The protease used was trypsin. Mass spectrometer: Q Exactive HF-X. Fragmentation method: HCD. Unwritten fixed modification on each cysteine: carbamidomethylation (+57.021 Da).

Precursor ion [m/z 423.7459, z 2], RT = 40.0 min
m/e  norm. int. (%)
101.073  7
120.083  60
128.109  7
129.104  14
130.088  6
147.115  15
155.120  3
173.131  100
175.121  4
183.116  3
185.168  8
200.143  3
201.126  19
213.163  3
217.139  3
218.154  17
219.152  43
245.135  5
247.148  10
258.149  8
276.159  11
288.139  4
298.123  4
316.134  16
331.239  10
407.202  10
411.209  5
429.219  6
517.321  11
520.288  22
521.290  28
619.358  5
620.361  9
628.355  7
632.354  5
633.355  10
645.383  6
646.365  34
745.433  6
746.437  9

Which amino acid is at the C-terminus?
Residue: lysine (K).

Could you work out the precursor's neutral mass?
845.477 Da, where the mass equals 2 times (m/z − 1.00728).

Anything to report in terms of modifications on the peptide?
The answer is no.

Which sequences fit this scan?
#1 TVEWIAK (confidence 0.99)

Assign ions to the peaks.
y1-H2O	129.104
y1-NH3	130.088
y1	147.115
a2	173.131
b2-H2O	183.116
y2-H2O	200.143
b2	201.126
y2	218.154
internal EW-CO	288.139
internal EW-H2O	298.123
internal EW	316.134
y3	331.239
internal EWI-H2O	411.209
internal EWI	429.219
y4	517.321
y5-H2O	628.355
y5	646.365
y6	745.433

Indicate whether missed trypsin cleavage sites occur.
No missed cleavages.

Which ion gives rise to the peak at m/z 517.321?
That's y4 at m/z 517.321, in other words the last 4 residues (WIAK), charge 1+.

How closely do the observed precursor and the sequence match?
We calculate m/z 423.7396, so the error is +14.8 ppm.

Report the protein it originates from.
isochorismate synthase (CNY62_10545, A0A291BZK2, Brochothrix thermosphacta), residues 405 to 411; it is shared, with other genes numbering 2.